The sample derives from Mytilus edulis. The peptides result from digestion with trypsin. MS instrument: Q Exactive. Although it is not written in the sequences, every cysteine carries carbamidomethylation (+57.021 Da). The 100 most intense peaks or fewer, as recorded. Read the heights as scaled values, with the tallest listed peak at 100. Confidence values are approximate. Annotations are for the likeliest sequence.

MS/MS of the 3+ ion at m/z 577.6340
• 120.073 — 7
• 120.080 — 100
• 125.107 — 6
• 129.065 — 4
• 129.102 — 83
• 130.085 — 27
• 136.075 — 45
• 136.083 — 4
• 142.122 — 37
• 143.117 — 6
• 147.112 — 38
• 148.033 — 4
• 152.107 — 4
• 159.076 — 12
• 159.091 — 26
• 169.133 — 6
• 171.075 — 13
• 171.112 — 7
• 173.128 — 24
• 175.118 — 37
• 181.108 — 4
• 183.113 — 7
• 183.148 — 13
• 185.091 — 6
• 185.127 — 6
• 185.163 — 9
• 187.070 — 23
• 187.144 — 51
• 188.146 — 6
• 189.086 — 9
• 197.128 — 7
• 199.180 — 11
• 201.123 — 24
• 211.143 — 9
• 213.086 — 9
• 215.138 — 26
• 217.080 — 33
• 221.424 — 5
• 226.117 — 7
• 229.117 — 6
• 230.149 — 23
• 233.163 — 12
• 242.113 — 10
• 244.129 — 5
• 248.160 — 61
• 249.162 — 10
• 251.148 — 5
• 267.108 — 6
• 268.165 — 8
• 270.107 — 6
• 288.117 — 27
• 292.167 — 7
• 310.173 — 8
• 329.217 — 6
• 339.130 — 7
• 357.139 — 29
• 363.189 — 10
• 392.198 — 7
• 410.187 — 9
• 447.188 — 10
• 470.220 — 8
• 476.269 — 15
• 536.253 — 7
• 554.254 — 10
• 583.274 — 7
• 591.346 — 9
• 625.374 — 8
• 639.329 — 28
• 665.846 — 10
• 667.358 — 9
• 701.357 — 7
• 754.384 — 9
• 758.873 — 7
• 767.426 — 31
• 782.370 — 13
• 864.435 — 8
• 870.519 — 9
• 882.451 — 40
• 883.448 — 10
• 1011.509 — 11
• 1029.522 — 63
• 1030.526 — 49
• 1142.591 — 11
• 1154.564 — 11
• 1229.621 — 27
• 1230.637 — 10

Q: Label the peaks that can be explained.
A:
m/z 147.112: y1 +K
m/z 248.160: y2 +T
m/z 363.189: y3 +D
m/z 476.269: y4 +L
m/z 639.329: y5 +Y
m/z 767.426: y6 +K
m/z 882.451: y7 +D
m/z 1029.522: y8 +F
m/z 1142.591: y9 +I
m/z 1229.621: y10 +S
m/z 665.846: y11++ +T
m/z 701.357: y12++ +A
m/z 758.873: y13++ +D
m/z 215.138: b2 +LT
m/z 129.102: y1-H2O
m/z 130.085: y1-NH3
m/z 230.149: y2-H2O
m/z 864.435: y7-H2O
m/z 1011.509: y8-H2O
m/z 197.128: b2-H2O
m/z 187.144: a2
m/z 159.076: DA-CO internal
m/z 171.075: TS-H2O internal
m/z 173.128: SI-CO internal
m/z 183.113: SI-H2O internal
m/z 187.070: DA internal
m/z 189.086: TS internal
m/z 201.123: SI internal
m/z 217.080: TD internal
m/z 229.117: LD internal
m/z 244.129: DK internal
m/z 270.107: TDA-H2O internal
m/z 288.117: TDA internal
m/z 554.254: FDKY internal
m/z 120.080: Imm-F
m/z 136.075: Imm-Y
m/z 188.146: a2 13C
m/z 249.162: y2 13C
m/z 883.448: y7 13C
m/z 1030.526: y8 13C

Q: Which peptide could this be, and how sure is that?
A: {"LTDATSIFDKYLDTK": 0.99}